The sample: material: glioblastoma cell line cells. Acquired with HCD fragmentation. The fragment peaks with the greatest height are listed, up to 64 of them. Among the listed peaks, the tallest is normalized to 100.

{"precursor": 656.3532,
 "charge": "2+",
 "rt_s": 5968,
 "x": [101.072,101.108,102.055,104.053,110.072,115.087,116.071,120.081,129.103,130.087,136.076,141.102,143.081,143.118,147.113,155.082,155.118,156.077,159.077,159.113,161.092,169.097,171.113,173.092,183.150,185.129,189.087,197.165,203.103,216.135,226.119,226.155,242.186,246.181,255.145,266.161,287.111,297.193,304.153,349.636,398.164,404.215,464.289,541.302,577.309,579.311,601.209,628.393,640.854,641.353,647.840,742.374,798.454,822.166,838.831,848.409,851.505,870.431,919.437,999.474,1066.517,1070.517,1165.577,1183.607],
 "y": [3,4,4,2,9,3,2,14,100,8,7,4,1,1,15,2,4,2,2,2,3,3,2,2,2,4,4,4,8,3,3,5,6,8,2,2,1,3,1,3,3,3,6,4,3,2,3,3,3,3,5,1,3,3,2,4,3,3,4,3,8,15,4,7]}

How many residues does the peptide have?
Residues: 11.

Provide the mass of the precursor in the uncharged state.
1310.692 Da, found by subtracting 1.00728 from the m/z and multiplying the difference by 2.

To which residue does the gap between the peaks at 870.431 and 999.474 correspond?
The spacing comes out at 129.043. That corresponds to glutamate (E), residue mass 129.043.

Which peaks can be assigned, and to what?
| m/z | ion |
|---|---|
| 147.11 | y1 |
| 246.18 | y2 |
| 464.29 | y4 |
| 579.31 | y5 |
| 742.37 | y6 |
| 870.43 | y7 |
| 999.47 | y8 |
| 1070.52 | y9 |
| 1183.61 | y10 |
| 242.19 | b2 |
| 848.41 | b7 |
| 919.44 | b8 |
| 1066.52 | b9 |
| 1165.58 | b10 |
| 129.10 | y1-H2O |
| 130.09 | y1-NH3 |
| 101.11 | a1 |
| 647.84 | p-NH3 2+ |
| 101.07 | imm Q |
| 102.06 | imm E |
| 120.08 | imm F |
| 136.08 | imm Y |

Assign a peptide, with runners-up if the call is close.
1) KLAEQYDAFVK (99%)

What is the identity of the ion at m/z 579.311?
m/z 579.311 is labelled y5, which refers to the last 5 residues (DAFVK), charge 1+.